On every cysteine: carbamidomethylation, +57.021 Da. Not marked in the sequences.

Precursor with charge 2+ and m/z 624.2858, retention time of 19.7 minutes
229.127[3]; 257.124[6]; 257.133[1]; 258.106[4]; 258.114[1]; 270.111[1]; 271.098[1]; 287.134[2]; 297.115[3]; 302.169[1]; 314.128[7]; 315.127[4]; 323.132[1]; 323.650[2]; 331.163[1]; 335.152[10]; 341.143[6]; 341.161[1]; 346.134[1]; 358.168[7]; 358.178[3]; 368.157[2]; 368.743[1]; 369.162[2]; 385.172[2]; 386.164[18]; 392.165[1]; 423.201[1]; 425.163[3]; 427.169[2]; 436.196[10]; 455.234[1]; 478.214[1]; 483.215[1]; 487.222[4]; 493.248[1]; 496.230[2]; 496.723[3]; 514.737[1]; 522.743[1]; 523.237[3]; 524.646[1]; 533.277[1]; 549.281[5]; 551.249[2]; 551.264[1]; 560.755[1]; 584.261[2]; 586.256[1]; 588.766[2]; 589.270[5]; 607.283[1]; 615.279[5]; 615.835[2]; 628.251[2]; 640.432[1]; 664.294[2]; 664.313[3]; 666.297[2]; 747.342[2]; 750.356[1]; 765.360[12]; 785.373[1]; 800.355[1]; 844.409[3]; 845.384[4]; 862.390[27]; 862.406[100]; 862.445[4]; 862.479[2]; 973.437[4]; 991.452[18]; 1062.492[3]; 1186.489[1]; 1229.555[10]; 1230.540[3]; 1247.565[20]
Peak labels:
* 229.127 = a4
* 257.124 = b4
* 258.106 = internal-GAE
* 315.127 = internal-GGAE
* 335.152 = y2
* 368.157 = b5-H2O
* 386.164 = b5
* 423.201 = y7-NH3^2
* 436.196 = y3
* 483.215 = b6
* 487.222 = y8-H2O^2
* 496.230 = y8^2
* 522.743 = y9-H2O^2
* 523.237 = y9-NH3^2
* 549.281 = y4
* 551.249 = y10-H2O^2
* 584.261 = b7
* 588.766 = y11^2
* 615.279 = prec-H2O^2
* 664.313 = y5
* 747.342 = y6-H2O
* 765.360 = y6
* 844.409 = y7-H2O
* 845.384 = y7-NH3
* 862.406 = y7
* 973.437 = y8-H2O
* 991.452 = y8
* 1062.492 = y9
* 1247.565 = prec
Peptide: AGGAEPTDLTCR
Est. probability: 99%
Modifications: only the fixed ones
Calculated monoisotopic mass: 1246.5612 Da
Error: -3.3 ppm
Source protein: Aminobutyraldehyde dehydrogenase (CCNA_03278, A0A0H3CB81)
Stretches of unproven order: C11-R12

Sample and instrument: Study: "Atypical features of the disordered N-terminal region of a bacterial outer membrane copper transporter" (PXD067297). Species of origin: Caulobacter vibrioides NA1000. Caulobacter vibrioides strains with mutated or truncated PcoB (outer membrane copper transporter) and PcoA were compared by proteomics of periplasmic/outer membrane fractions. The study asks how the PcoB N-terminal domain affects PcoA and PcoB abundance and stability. The sample: strain: NA1000; medium: PYE. Proteins were digested with trypsin. Instrument: timsTOF Pro.